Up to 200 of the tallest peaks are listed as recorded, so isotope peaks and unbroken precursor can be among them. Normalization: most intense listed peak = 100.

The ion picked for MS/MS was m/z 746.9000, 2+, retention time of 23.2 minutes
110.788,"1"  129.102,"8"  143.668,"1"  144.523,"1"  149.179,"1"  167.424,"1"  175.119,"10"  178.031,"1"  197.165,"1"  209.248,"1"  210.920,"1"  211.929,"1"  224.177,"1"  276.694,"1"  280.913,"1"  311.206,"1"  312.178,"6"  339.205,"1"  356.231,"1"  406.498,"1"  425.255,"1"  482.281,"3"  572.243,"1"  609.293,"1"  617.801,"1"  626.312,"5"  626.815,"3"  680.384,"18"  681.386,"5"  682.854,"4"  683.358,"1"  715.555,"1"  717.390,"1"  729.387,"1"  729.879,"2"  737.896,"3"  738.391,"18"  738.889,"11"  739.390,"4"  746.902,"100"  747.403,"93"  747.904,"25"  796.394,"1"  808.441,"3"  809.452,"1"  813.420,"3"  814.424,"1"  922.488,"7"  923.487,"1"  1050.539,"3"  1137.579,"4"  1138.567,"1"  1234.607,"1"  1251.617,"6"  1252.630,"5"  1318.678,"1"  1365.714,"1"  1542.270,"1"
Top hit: KINSQNQPTGIHR
Estimated confidence: confident
Other possibilities: n/a
Modifications: none
Chemical formula: C62H105N23O20
Error: -3.5 ppm
Backbone bonds with an ion: 11 of 12
From protein: Inositol polyphosphate 5-phosphatase OCRL (OCRL, Q01968)
Species: Homo sapiens
Precursor neutral mass: 1491.785 Da
Order not fixed by the main ion series: P8-T9
Fragment ions: 175.12 is y1 | 224.18 is b2-H2O | 312.18 is y2 | 339.21 is b3-NH3 | 356.23 is b3 | 425.26 is y3 | 482.28 is y4 | 617.80 is y11-NH3++ | 626.31 is y11++ | 626.82 is y11++ isotope | 680.38 is y6 | 681.39 is y6 isotope | 682.85 is y12++ | 683.36 is y12++ isotope | 737.90 is precursor-H2O++ | 738.39 is precursor-NH3++ | 738.89 is precursor-NH3++ isotope | 739.39 is precursor-NH3++ 2nd isotope | 746.90 is precursor++ | 747.40 is precursor++ isotope | 747.90 is precursor++ 2nd isotope | 796.39 is b7-NH3 | 808.44 is y7 | 809.45 is y7 isotope | 813.42 is b7 | 814.42 is b7 isotope | 922.49 is y8 | 923.49 is y8 isotope | 1050.54 is y9 | 1137.58 is y10 | 1234.61 is y11-NH3 | 1251.62 is y11 | 1252.63 is y11 isotope | 1318.68 is b12

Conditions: The biological source of the sample is Homo sapiens. Digest: trypsin. Frag. method: HCD.